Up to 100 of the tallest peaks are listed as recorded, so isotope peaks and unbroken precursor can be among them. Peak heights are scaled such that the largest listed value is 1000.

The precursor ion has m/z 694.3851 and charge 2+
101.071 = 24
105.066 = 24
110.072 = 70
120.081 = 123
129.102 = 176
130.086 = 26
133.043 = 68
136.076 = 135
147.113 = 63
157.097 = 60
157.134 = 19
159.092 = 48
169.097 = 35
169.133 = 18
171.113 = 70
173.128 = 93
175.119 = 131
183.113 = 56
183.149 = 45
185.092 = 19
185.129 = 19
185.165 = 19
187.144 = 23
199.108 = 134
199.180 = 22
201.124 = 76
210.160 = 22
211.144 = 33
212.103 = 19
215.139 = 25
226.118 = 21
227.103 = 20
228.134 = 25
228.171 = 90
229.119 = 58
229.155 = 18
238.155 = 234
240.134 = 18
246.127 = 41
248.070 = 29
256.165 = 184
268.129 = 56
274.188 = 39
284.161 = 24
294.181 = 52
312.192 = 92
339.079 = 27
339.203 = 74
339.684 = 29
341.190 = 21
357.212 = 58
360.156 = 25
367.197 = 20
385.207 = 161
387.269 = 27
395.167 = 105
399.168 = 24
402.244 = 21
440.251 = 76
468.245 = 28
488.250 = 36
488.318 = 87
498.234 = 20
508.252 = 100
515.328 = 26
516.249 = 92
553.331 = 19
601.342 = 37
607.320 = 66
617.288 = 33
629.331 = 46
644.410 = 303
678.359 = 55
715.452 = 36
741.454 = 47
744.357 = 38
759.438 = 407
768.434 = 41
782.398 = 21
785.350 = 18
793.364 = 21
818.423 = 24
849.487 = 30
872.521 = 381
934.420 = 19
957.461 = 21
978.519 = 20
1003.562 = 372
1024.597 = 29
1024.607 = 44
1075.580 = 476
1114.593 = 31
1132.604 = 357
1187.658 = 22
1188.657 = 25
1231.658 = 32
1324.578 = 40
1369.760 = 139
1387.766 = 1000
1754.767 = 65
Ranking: {"[Formyl]-KVEMLDGVTIVR": "50%", "K[Formyl]VEMLDGVTIVR": "30%", "another sequence or form": "20%"}
The fragments leave the site open.
Precursor neutral mass: 1386.756 Da
Peak assignments (first sequence): 175.12 y1; 274.19 y2; 387.27 y3; 488.32 y4; 644.41 y6; 759.44 y7; 872.52 y8; 1003.56 y9; 1132.60 y10; 1231.66 y11; 157.10 b1; 256.17 b2; 385.21 b3; 516.25 b4; 629.33 b5; 744.36 b6; 1114.59 b10; 607.32 b11^2; 238.16 b2-H2O; 367.20 b3-H2O; 498.23 b4-H2O; 129.10 a1; 228.17 a2; 357.21 a3; 488.25 a4; 601.34 a5; 1387.77 prec; 173.13 int VT-CO; 183.11 int VT-H2O; 187.14 int TI-CO; 201.12 int VT; 215.14 int TI; 229.12 int VE; 360.16 int VEM

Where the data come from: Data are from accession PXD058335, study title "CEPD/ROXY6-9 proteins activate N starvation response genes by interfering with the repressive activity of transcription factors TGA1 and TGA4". Sample species: Arabidopsis thaliana. Sample conditions: strain: Col-0; material: root; treatment: biotin 150 µM, 1 h; extract: streptavidin pull-down of biotinylated proteins. Digestion protease: trypsin. Data were collected on Q Exactive HF. Fragment m/z values are singly charged equivalents where a charge could be assigned, and as recorded otherwise.